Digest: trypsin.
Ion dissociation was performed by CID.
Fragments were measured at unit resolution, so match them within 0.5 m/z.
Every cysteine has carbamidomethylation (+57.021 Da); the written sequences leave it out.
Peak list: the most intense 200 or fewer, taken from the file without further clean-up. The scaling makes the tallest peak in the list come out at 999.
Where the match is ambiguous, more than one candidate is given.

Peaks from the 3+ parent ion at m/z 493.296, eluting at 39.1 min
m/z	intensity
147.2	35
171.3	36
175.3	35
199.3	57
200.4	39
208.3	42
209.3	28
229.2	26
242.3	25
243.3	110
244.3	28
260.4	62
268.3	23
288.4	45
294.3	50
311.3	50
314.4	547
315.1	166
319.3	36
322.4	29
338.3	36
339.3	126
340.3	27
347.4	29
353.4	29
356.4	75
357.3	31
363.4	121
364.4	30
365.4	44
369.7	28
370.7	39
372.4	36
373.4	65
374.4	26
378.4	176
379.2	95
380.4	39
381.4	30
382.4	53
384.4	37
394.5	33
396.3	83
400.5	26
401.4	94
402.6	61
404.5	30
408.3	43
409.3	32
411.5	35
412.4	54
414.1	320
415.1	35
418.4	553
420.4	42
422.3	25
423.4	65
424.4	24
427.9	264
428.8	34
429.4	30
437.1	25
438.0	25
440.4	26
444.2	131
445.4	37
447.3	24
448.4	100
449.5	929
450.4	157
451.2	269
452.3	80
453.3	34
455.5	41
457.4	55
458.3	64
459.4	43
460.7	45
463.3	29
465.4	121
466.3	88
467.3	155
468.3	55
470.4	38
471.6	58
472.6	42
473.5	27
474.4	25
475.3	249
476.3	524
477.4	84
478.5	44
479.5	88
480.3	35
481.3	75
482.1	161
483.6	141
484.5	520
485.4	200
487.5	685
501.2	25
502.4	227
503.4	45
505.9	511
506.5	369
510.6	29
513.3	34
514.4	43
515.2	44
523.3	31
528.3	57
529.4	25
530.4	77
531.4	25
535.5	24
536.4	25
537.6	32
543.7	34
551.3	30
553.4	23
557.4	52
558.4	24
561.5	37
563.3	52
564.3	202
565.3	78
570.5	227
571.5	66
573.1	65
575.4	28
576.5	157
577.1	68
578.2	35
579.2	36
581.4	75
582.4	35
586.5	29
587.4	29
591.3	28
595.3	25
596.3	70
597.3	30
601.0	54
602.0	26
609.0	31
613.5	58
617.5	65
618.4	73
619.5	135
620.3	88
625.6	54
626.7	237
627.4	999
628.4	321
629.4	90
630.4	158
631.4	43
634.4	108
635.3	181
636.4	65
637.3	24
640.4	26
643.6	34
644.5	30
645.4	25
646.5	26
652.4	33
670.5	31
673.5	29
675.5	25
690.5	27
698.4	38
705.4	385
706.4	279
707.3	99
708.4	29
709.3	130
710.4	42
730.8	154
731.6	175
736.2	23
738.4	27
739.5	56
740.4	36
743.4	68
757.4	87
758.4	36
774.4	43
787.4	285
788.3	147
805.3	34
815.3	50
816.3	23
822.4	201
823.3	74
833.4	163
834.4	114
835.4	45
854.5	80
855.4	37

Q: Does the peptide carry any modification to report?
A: The answer is no.

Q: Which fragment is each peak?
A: 401.4 (y3), 627.4 (y5), 314.4 (y5++), 378.4 (y6++), 414.1 (y7++), 449.5 (y8++), 505.9 (y9++), 570.5 (y10++), 626.7 (y11++), 418.4 (y11+++), 339.3 (b3), 451.2 (b4-NH3), 564.3 (b5-NH3), 487.5 (prec-H2O+++), 452.3 (b4-NH3 iso1), 565.3 (b5-NH3 iso1), 628.4 (y5 iso1)

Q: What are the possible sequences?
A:
1. QPLELAAKPELIR (confidence 99%)

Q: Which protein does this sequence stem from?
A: Protein LHCP TRANSLOCATION DEFECT (CHLRE_12g551950v5, A8IYJ6), residues 141 to 153.

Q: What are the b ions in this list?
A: b3.

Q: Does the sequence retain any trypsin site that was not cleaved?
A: The peptide contains none.